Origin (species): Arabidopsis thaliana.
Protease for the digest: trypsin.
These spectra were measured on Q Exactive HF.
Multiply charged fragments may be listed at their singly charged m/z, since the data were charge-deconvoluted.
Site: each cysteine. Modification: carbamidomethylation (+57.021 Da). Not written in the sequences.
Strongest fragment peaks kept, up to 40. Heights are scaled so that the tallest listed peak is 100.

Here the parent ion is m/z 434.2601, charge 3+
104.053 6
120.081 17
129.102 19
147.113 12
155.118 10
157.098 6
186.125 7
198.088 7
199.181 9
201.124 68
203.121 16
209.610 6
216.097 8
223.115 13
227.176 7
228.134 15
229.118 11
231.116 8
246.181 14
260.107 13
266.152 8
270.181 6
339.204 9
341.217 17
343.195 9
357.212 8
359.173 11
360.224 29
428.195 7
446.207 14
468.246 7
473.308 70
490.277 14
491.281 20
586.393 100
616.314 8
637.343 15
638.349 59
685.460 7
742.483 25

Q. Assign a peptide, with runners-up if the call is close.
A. VMQSLGVLLNVK [0.99]

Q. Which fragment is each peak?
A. M immonium (104.053), y1-H2O (129.102), y1 (147.113), int. GV (157.098), int. QS-H2O (198.088), int. LL-CO (199.181), int. SL (201.124), a2 (203.121), int. QS (216.097), int. LL (227.176), int. LN (228.134), b2 (231.116), y2 (246.181), int. MQ (260.107), int. LGV (270.181), int. LLN (341.217), y3-NH3 (343.195), int. SLGV (357.212), b3 (359.173), y3 (360.224), b4-H2O (428.195), b4 (446.207), y4 (473.308), y5 (586.393), b6 (616.314), y6 (685.460), y7 (742.483)

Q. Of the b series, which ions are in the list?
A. b2, b3, b4 and b6.

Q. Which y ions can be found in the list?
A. y1, y2, y3, y4, y5, y6 and y7.